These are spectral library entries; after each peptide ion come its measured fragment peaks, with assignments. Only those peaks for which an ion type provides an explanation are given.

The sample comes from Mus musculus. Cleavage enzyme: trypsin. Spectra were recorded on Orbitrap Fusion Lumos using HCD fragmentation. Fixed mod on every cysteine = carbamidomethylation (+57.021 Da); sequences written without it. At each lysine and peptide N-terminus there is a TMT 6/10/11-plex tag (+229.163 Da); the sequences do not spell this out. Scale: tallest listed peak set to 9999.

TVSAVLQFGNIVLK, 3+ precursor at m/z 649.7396
120.081,1896 "imm(F)"
230.170,9153 "cleaved tag"
319.140,894 "FGN internal"
376.276,5886 "y1"
489.359,5802 "y2"
517.319,1274 "b3"
588.355,6736 "b4"
588.427,5544 "y3"
687.423,9999 "b5"
701.511,1088 "y4"
800.507,4238 "b6"
928.568,2182 "b7"
Assignment confidence: 99%